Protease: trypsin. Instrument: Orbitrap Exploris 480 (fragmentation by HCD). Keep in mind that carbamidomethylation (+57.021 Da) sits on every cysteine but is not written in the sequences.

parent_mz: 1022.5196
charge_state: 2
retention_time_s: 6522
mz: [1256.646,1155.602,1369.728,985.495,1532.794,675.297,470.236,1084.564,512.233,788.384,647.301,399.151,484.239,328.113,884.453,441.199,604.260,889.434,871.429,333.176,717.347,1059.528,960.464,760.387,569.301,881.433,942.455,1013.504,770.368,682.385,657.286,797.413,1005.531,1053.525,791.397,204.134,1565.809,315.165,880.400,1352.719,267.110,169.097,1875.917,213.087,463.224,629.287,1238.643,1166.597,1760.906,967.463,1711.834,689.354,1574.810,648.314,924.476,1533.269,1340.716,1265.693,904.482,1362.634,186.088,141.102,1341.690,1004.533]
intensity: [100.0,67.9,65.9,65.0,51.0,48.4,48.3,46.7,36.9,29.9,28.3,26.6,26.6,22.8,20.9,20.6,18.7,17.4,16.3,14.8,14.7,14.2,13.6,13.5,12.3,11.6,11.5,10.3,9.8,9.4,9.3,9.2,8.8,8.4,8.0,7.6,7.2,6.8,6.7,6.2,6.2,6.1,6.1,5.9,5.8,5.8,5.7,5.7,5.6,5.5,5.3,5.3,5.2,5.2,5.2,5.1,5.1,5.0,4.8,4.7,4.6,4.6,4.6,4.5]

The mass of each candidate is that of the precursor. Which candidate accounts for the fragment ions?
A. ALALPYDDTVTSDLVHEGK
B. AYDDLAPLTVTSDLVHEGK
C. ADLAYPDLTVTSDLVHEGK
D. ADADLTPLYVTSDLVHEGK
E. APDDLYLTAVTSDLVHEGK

APDDLYLTAVTSDLVHEGK, listed as E. Matching b and y ions: 14 for A, 14 for B, 14 for C, 14 for D and 26 for E.

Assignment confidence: high
Labelled peaks:
| m/z | ion |
|---|---|
| 141.102 | a_2 |
| 169.097 | b_2 |
| 204.134 | y_2 |
| 213.087 | PD internal |
| 267.110 | HE internal |
| 315.165 | y_3-H2O |
| 328.113 | PDD internal |
| 333.176 | y_3 |
| 399.151 | b_4 |
| 441.199 | PDDL internal |
| 470.236 | y_4 |
| 484.239 | y_9-H2O(2+) |
| 512.233 | b_5 |
| 569.301 | y_5 |
| 604.260 | PDDLY internal |
| 647.301 | a_6 |
| 657.286 | b_6-H2O |
| 675.297 | b_6 |
| 682.385 | y_6 |
| 717.347 | PDDLYL internal |
| 760.387 | a_7 |
| 770.368 | b_7-H2O |
| 788.384 | b_7 |
| 797.413 | y_7 |
| 871.429 | b_8-H2O |
| 884.453 | y_8 |
| 889.434 | b_8 |
| 942.455 | b_9-H2O |
| 960.464 | b_9 |
| 985.495 | y_9 |
| 1013.504 | parent-H2O(2+) |
| 1059.528 | b_10 |
| 1084.564 | y_10 |
| 1155.602 | y_11 |
| 1238.643 | y_12-H2O |
| 1256.646 | y_12 |
| 1352.719 | y_13-NH3 |
| 1362.634 | b_13 |
| 1369.728 | y_13 |
| 1532.794 | y_14 |
| 1574.810 | b_15 |
| 1711.834 | b_16 |
| 1760.906 | y_16 |
| 1875.917 | y_17 |